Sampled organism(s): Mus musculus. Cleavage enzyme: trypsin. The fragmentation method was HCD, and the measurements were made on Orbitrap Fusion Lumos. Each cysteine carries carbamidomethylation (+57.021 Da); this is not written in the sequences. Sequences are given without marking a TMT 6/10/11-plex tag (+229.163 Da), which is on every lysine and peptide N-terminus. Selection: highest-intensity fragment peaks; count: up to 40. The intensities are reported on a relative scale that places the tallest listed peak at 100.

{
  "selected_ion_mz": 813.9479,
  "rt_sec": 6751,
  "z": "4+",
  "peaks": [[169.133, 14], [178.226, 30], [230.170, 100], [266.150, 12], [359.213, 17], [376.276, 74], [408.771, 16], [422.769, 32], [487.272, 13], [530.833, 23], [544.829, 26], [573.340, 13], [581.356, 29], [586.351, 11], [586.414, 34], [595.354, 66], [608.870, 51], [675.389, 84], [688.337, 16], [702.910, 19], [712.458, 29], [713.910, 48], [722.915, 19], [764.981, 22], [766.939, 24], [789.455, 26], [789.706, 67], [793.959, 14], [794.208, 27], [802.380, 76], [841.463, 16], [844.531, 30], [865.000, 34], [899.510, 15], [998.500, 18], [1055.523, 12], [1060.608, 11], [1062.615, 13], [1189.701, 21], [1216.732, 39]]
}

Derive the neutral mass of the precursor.
With 1.00728 as the proton mass, (m/z − 1.00728) × 4 = 3251.762 Da.

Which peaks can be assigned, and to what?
{"cleaved tag": 230.170, "b1": 359.213, "y1": 376.276, "b3 2+": 422.769, "b2": 487.272, "b5 2+": 544.829, "b6-H2O 2+": 586.351, "b6 2+": 595.354, "y7 2+": 608.870, "y4": 675.389, "y9 2+": 702.910, "b9-H3PO4 2+": 713.910, "y10 2+": 766.939, "precursor-H3PO4 4+": 789.455, "precursor-H3PO4 4+ isotope": 789.706, "int PSKPSD": 841.463, "b3": 844.531, "y12 2+": 865.000, "y13-H3PO4 2+": 899.510, "b6": 1189.701, "y7": 1216.732}

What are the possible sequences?
EQKPFTPAS[+79.9663]PVQSTPSKPSDK
Posterior probability: 0.98

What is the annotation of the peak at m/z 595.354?
Ion: b6 2+. m/z: 595.354. Corresponds to the first 6 residues (EQKPFT), charge 2+.

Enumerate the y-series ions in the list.
y1, y4, y7, y9, y10 and y12.

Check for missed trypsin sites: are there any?
Missed sites: 0.

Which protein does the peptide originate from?
Calpastatin (Cast, P51125), residues 211 to 231.